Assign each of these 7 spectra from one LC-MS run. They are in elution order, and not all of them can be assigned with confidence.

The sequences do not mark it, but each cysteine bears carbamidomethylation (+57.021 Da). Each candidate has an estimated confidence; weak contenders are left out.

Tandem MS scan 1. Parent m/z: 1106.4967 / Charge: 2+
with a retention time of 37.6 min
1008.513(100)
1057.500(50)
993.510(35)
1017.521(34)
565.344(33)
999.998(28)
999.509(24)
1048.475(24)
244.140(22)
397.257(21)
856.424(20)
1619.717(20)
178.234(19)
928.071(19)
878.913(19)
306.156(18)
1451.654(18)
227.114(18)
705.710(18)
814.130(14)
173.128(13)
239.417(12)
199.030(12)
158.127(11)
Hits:
#1 SRPSS[Phospho]DLNNSTLQS[Phospho]PAHLK (prob. 20%)
#2 SRPSSDLNNS[Phospho]TLQS[Phospho]PAHLK (prob. 10%)
#3 SRPS[Phospho]SDLNNSTLQS[Phospho]PAHLK (prob. 10%)
#4 SRPSSDLNNST[Phospho]LQS[Phospho]PAHLK (prob. 5%)
The peaks do not settle the modification site.
Fragment ions, taking the likeliest candidate:
mz,ion
227.114,b2-NH3
244.140,b2
306.156,PAH internal
397.257,y3
565.344,y5
1057.500,prec-H3PO4 2+

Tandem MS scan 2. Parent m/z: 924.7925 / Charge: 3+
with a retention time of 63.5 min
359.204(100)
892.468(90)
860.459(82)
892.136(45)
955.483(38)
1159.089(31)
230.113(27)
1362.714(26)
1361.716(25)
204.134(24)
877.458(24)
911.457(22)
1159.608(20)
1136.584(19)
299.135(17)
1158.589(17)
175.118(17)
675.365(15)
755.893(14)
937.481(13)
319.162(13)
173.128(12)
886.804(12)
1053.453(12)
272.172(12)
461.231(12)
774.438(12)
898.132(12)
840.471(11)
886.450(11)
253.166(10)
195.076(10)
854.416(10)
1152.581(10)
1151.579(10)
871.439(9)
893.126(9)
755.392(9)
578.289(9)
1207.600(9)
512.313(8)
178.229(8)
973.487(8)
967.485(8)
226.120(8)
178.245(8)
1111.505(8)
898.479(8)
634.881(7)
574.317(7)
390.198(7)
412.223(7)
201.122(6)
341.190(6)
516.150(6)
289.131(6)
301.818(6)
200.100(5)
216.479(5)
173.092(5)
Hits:
#1 LRLEAS[Phospho]TSDPLPAGGGSVLPGSRDPSR (prob. 45%)
#2 LRLEASTS[Phospho]DPLPAGGGSVLPGSRDPSR (prob. 25%)
#3 LRLEAST[Phospho]SDPLPAGGGSVLPGSRDPSR (prob. 20%)
The peaks do not settle the modification site.
Protein's organism: Mus musculus
Fragment ions, taking the likeliest candidate:
mz,ion
175.118,y1
226.120,PAG internal
253.166,b2-NH3
341.190,y3-H2O
359.204,y3
512.313,b4
755.392,y16 2+
755.893,y16 2+ isotope
854.416,y8-NH3
860.459,y18 2+
871.439,y8
892.136,prec-H3PO4 3+
892.468,prec-H3PO4 3+ isotope
955.483,b9-H3PO4
967.485,y9-NH3
1053.453,b9
1158.589,b24-H3PO4 2+
1159.089,b24-H3PO4 2+ isotope
1207.600,b24 2+

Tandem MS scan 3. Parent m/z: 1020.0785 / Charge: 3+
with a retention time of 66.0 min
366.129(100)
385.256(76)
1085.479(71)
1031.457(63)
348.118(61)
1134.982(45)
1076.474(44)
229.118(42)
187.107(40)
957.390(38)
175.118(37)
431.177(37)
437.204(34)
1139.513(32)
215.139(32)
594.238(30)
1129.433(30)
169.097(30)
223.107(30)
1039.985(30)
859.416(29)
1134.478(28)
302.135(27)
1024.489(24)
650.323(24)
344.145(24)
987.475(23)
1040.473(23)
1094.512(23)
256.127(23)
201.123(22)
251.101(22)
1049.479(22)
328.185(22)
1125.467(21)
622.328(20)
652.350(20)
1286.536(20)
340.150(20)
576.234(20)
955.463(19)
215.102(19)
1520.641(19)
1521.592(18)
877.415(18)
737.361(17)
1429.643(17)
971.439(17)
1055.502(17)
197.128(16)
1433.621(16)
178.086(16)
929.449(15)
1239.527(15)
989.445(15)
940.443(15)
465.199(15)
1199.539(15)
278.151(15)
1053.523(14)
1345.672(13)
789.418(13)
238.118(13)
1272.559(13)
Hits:
#1 YSDVEVPASVTGHSFAS[Phospho]DGDSGTCS[Phospho]PLR (prob. 55%)
#2 YSDVEVPASVTGHSFAS[Phospho]DGDSGT[Phospho]CSPLR (prob. 10%)
#3 YSDVEVPASVTGHS[Phospho]FASDGDSGTCS[Phospho]PLR (prob. 5%)
The peaks do not settle the modification site.
Fragment ions, taking the likeliest candidate:
mz,ion
175.118,y1
223.107,a2
238.118,PAS-H2O internal
251.101,b2
256.127,PAS internal
302.135,SDV internal
328.185,VEV internal
344.145,DVE internal
348.118,b3-H2O
366.129,b3
385.256,y3
431.177,SDVE internal
437.204,a4
465.199,b4
576.234,b5-H2O
594.238,b5
859.416,y8-H3PO4
957.390,y8
1031.457,y10-H3PO4
1129.433,y10
1134.478,y22-H3PO4 2+
1134.982,y22-H3PO4 2+ isotope
1429.643,b14

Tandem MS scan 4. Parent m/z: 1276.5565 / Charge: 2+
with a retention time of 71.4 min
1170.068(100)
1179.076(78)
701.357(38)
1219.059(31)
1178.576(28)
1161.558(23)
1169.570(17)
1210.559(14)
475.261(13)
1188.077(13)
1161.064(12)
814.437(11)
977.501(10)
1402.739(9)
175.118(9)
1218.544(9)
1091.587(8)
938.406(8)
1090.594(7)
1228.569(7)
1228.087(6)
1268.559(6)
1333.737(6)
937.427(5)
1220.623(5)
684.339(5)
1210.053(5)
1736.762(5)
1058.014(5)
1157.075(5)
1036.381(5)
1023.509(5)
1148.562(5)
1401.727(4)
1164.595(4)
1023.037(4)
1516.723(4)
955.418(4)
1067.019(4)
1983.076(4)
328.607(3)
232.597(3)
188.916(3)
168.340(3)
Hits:
#1 QNS[Phospho]ATERADS[Phospho]IEIYIPEAQTR (prob. 65%)
#2 QNSAT[Phospho]ERADS[Phospho]IEIYIPEAQTR (prob. 25%)
The peaks do not settle the modification site.
Protein's organism: Mus musculus
Fragment ions, taking the likeliest candidate:
mz,ion
175.118,y1
475.261,y4
684.339,y6-NH3
701.357,y6
814.437,y7
955.418,b9-H3PO4
977.501,y8
1036.381,b9-NH3
1090.594,y9
1401.727,y12-H3PO4

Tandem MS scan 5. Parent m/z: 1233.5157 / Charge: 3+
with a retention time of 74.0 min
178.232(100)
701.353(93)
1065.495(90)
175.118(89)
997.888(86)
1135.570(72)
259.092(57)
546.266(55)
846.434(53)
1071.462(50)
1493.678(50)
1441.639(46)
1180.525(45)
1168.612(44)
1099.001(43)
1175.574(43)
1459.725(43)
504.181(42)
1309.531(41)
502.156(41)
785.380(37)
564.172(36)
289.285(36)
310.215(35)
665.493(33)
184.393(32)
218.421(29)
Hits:
#1 EEIDKFGIHVYQFPECDS[Phospho]DEDEDFKQQDR (prob. 90%)
Theoretical neutral mass: 3697.5192 Da; Bonds covered: 7 of 28; Order taken from the database: I3-V10, Y11-Q12, F13-E20, E22-K25, Q26-D28
Fragment ions:
mz,ion
175.118,y1
259.092,b2
546.266,y4
997.888,y16-H3PO4 2+
1065.495,y8
1168.612,b10
1180.525,y9
1459.725,b12

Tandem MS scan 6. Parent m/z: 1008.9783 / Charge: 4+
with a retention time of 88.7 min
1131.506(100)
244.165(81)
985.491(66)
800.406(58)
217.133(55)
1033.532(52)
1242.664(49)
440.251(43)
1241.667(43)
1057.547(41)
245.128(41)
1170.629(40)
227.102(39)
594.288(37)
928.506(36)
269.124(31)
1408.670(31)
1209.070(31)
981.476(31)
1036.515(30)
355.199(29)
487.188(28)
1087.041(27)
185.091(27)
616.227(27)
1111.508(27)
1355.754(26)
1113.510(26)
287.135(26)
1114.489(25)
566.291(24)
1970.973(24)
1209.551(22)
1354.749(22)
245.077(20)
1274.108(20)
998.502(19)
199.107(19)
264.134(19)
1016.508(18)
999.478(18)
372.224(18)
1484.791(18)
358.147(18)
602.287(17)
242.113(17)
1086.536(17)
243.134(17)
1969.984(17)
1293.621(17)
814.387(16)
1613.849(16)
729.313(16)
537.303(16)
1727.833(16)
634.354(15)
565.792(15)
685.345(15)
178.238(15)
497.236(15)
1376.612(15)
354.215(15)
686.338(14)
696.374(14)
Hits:
#1 KLES[Phospho]PPPSTNPFLEDETTPEMEELALEKGELEQPK (prob. 90%)
Theoretical neutral mass: 4031.8850 Da; Bonds covered: 11 of 34; Protein's organism: Mus musculus; Order taken from the database: K1-N10, P11-E16, P19-E23, G29-E32, P34-K35
Fragment ions:
mz,ion
185.091,PS internal
199.107,TP internal
217.133,PF-CO internal
227.102,PE internal
243.134,LE internal
244.165,y2
245.077,ED internal
245.128,PF internal
355.199,y3-NH3
372.224,y3
440.251,b4-H3PO4
497.236,PPSTN internal
537.303,b5-H3PO4
565.792,b11-H3PO4 2+
594.288,PPPSTN internal
616.227,PEMEE internal
634.354,b6-H3PO4
729.313,PEMEEL internal
800.406,y7
928.506,y8
985.491,y17 2+
1033.532,b10-H3PO4
1057.547,y9
1086.536,y19 2+
1087.041,y19 2+ isotope
1114.489,b10-NH3
1131.506,b10
1170.629,y10
1241.667,y11
1242.664,y11 isotope
1354.749,y12
1355.754,y12 isotope
1969.984,y17
1970.973,y17 isotope

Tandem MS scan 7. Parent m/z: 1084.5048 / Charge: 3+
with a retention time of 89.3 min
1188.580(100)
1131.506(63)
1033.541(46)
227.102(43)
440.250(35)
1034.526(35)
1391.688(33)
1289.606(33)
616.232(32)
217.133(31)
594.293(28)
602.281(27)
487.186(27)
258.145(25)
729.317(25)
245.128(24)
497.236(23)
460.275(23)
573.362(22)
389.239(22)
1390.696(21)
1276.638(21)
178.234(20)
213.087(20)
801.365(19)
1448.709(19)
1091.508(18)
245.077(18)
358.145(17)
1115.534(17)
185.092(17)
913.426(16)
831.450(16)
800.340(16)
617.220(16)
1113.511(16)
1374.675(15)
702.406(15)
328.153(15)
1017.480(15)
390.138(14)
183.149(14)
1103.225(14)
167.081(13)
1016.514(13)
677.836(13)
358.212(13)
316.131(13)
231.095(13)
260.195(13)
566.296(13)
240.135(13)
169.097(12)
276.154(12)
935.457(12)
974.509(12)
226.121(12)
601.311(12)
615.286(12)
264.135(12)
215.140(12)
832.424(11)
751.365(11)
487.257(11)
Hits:
#1 KLES[Phospho]PPPSTNPFLEDETTPEMEELALEK (prob. 85%)
#2 KLESPPPS[Phospho]TNPFLEDETTPEMEELALEK (prob. 5%)
The peaks do not settle the modification site.
Theoretical neutral mass: 3250.4880 Da; Bonds covered: 12 of 27; Protein's organism: Mus musculus; Order taken from the database: K1-T9, P11-E16, E20-M21, E27-K28
Fragment ions, taking the likeliest candidate:
mz,ion
258.145,y2-H2O
276.154,y2
358.145,PEM internal
358.212,PFL internal
389.239,y3
440.250,b4-H3PO4
460.275,y4
487.186,PEME internal
487.257,PFLE internal
497.236,PPSTN internal
573.362,y5
602.281,PFLED internal
616.232,PEMEE internal
702.406,y6
751.365,y13-H2O 2+
831.450,y7
1017.480,b9
1033.541,b10-H3PO4
1091.508,y9
1113.511,b10-H2O
1131.506,b10
1188.580,y10
1289.606,y11
1390.696,y12
1391.688,y12 isotope

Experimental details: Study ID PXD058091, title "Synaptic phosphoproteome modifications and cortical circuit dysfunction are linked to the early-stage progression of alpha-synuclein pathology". The origin of the sample is Mus musculus. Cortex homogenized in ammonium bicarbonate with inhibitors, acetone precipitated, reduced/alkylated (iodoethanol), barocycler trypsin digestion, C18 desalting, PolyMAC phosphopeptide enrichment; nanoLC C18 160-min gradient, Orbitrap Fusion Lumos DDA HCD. Sample conditions: strain: C57; material: sensorimotor cortex homogenate; treatment: alpha-synuclein preformed fibrils; time: 3 months post-injection; extract: phosphopeptide enrichment (PolyMAC). Digestion protease: trypsin. The measurements used Orbitrap Fusion Lumos as the mass spectrometer and HCD for fragmentation.